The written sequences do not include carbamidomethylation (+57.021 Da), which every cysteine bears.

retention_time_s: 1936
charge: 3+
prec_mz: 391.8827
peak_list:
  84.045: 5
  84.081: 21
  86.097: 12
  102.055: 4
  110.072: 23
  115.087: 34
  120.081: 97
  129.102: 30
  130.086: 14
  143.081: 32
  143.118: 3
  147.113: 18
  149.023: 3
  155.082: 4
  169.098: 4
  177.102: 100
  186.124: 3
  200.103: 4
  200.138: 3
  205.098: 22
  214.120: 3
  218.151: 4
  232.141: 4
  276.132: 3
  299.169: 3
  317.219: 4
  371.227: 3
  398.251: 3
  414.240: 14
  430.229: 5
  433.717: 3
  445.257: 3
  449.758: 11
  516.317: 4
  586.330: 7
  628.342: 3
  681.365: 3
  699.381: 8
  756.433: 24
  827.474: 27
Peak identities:
- y_1 +K, 147.113
- y_4 +PGE, 430.229
- y_5 +R, 586.330
- y_7 +GI, 756.433
- y_8 +A, 827.474
- y_8++, 414.240
- y_9++ +A, 449.758
- b_2 +GF, 205.098
- b_3 +A, 276.132
- y_1-H2O, 129.102
- y_1-NH3, 130.086
- a_2, 177.102
- internal AA-CO, 115.087
- internal AA, 143.081
- internal PG, 155.082
- internal AAG, 200.103
- internal AAA, 214.120
- internal AGIR, 398.251
- E-H2O immonium, 84.045
- K-NH3 immonium, 84.081
- L/I immonium, 86.097
- E immonium, 102.055
- F immonium, 120.081
First choice: GFAAAGIRPGEK [almost certain]
Formula: C52H84N16O15
Explained intensity: 86%
Precursor neutral mass: 1172.626 Da

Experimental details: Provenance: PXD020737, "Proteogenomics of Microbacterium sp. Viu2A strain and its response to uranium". Material from Microbacterium sp. was analysed. Experimental condition: strain: Viu2A. Proteins were digested with trypsin. Analysis was carried out on Q Exactive HF.